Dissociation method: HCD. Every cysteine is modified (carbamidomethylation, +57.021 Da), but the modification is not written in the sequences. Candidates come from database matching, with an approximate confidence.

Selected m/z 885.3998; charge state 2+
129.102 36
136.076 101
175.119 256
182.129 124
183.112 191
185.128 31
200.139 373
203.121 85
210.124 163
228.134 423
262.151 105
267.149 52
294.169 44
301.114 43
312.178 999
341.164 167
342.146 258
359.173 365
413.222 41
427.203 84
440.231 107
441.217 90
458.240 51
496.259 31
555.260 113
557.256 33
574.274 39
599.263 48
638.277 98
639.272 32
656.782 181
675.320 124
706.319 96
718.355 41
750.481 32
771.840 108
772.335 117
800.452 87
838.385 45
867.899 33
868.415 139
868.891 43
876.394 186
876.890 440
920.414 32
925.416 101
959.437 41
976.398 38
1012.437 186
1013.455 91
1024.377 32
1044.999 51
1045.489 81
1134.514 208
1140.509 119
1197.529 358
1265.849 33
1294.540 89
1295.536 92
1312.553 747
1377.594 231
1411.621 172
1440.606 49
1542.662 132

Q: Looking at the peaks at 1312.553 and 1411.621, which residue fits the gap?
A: The step is 99.068; valine (V) has residue mass 99.068 and matches it.

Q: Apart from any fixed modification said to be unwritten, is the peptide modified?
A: Yes; deamidation on N5.

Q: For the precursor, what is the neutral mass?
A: 1768.785 Da, i.e. (m/z − 1.00728) × 2.

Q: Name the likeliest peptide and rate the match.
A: QVMVN[Deamidated]GQSSYTFDHR
How sure: 0.99

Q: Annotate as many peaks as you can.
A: 312.178 y2 | 1312.553 y11 | 876.890 precursor-NH3²⁺ | 228.134 b2 | 200.139 a2 | 359.173 b3 | 1197.529 y10 | 342.146 b3-NH3 | 175.119 y1 | 1012.437 y8 | 876.394 precursor-H2O²⁺ | 656.782 y11²⁺ | 1411.621 y12 | 341.164 b3-H2O | 210.124 b2-H2O | 1542.662 y13 | 675.320 y5 | 1140.509 y9 | 772.335 y13²⁺ isotope | 555.260 b5-H2O | 771.840 y13²⁺ | 440.231 b4-H2O | 925.416 y7 | 136.076 Imm-Y | 706.319 y12²⁺ | 1295.536 y11-NH3 | 441.217 b4-NH3 | 1294.540 y11-H2O | 427.203 y3 | 458.240 b4 | 1440.606 b13-H2O | 599.263 y10²⁺ | 838.385 y6 | 294.169 y2-H2O | 301.114 int N[Deamidated]GQ | 574.274 y4

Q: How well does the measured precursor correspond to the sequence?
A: m/z (calc) = 885.3992; error = +0.7 ppm.

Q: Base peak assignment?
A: The peak at m/z 312.178 is y2: the last 2 residues (HR), charge 1+.